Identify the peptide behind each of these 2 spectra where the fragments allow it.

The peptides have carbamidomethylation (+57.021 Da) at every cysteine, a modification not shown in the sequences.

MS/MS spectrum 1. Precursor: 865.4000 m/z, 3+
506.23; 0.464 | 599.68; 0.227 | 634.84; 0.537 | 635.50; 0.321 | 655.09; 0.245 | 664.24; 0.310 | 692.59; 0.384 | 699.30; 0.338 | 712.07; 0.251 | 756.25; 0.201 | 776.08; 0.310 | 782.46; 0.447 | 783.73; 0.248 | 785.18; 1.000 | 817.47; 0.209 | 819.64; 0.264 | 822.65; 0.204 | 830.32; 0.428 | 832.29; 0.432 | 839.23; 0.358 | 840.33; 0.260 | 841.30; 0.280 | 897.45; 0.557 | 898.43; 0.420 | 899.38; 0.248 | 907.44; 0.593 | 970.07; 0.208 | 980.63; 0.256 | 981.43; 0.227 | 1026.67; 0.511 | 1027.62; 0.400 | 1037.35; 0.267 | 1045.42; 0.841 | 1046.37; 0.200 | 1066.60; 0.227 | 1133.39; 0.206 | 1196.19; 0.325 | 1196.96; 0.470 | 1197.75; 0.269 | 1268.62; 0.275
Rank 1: AAGGGGGGGGGGGGGGGGGGVGGGGAGGGAGGGRSPVR
Probability: 0.50
Close rivals: TANPQWNQNITLPAM[Oxidation]FPSMCEK - 0.10
The evidence is split between these peptides.
Interpreted peaks for the leading candidate: 634.84 (b21^2), 841.30 (b28^2), 970.07 (y27^2), 1037.35 (b18-18), 1268.62 (b21)

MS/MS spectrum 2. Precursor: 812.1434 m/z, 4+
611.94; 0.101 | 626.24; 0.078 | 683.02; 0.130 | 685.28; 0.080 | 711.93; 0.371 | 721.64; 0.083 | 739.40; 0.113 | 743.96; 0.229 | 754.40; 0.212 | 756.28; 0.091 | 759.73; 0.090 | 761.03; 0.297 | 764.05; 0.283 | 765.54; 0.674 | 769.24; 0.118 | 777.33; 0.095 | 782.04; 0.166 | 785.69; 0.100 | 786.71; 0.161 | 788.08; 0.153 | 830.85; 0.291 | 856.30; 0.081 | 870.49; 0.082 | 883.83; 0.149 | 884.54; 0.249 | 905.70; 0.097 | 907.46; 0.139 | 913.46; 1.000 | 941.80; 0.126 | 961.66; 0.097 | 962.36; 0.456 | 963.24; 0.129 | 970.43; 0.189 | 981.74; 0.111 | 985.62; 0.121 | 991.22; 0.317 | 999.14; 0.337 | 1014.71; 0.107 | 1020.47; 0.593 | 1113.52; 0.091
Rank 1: STSSFSCLSRHGGGGGGFGGGGFGSRSLVGLGGTK
Probability: 0.90
Modifications: only the fixed ones | Elemental formula: C136H213N45O46S | Mass error: +0.4 ppm | Matched intensity: 31% | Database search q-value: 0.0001 | Order not fixed by the main ion series: S1-S3, S4-R10, G17-L31, G32-K35
Interpreted peaks: 626.24 (b11^2), 683.02 (b13^2), 856.30 (y19^2), 870.49 (b18^2 or b8), 884.54 (y20^2), 913.46 (y21^2), 941.80 (y22^2), 962.36 (b31^3), 991.22 (y32^3), 1113.52 (b10)

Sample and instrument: The sample comes from Homo sapiens. Conditions of this sample: strain: 38HK (HPV38 E6/E7-transformed keratinocytes); material: nuclear protein extract; extract: tandem affinity purification (IgG then calmodulin). Proteins were cut into peptides with trypsin. Instrument: LTQ Orbitrap Elite (fragmentation by CID). Fragment tolerance: 0.5 m/z.